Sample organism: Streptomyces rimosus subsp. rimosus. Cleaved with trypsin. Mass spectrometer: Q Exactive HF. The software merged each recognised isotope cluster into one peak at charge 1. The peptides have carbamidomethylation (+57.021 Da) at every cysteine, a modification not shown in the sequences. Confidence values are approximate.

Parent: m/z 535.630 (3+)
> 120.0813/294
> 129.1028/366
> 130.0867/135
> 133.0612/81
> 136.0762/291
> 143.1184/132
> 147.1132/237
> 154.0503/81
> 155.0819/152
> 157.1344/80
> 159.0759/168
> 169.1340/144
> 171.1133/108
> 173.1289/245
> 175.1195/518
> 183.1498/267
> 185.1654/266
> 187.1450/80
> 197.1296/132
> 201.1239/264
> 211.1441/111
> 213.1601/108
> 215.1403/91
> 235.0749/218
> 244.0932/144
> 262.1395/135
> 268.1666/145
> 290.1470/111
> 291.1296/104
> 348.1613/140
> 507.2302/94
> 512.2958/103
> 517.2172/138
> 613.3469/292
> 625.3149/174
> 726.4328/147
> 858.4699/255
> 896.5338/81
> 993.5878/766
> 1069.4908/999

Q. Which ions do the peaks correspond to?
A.
mz,ion
175.12,y1+
512.30,y4+
613.35,y5+
726.43,y6+
896.53,y8+
993.59,y9+
159.08,b2+
268.17,int. LPG

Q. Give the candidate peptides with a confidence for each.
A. ASDQPLPGLLTTVHR
Certainty: secure, 99%

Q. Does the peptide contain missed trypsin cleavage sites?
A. No site was missed.

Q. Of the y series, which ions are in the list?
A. y1, y4, y5, y6, y8 and y9.